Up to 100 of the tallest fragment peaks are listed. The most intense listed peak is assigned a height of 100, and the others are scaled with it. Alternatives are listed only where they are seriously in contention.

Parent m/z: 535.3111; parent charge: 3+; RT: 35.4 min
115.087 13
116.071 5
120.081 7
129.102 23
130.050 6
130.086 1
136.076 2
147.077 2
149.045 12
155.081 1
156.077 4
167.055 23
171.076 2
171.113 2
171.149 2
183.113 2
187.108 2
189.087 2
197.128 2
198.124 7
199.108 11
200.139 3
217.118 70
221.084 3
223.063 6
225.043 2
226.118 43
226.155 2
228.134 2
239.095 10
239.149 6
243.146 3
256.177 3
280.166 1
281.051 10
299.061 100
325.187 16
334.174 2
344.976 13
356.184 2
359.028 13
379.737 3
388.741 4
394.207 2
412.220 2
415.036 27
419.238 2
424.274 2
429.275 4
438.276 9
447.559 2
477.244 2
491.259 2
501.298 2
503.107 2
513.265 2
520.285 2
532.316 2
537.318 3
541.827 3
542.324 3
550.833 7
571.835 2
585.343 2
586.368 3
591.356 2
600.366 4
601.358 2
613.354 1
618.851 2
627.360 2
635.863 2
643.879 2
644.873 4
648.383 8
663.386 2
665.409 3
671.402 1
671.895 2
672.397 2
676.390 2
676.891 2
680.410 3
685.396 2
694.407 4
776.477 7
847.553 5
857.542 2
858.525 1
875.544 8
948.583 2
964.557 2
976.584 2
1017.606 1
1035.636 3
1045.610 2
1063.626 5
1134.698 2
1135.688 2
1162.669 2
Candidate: VRYTKKVPQVSTPT (confident, 99%)
Chemical formula: C72H122N20O21
Precursor mass error: +1.3 ppm
Bonds covered: 10 of 13
Stretches of unproven order: V1-R2, P8-Q9, P13-T14
Labelled peaks:
120.08,b(2)-NH3^2+
136.08,Y immonium
199.11,y(2)-H2O
217.12,y(2)
239.15,b(2)-NH3
256.18,b(2)
325.19,internal VPQ
379.74,b(6)-H2O^2+
388.74,b(6)^2+
412.22,internal PQVS
419.24,b(3)
429.28,b(7)-H2O^2+
438.28,b(7)^2+
513.27,internal PQVST
520.29,b(4)
541.83,b(9)-H2O^2+
542.32,b(9)-NH3^2+
550.83,b(9)^2+
591.36,b(10)-H2O^2+
600.37,b(10)^2+
643.88,b(11)^2+
648.38,b(5)
685.40,b(12)-H2O^2+
694.41,b(12)^2+
776.48,b(6)
847.55,a(7)
857.54,b(7)-H2O
858.53,b(7)-NH3
875.54,b(7)

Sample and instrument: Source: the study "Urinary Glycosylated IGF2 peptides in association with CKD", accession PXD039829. Material from Homo sapiens was analysed. Experimental condition: material: urine; method: CE-MS/MS, Orbitrap Velos, positive mode, HCD. Digestion enzyme: none used.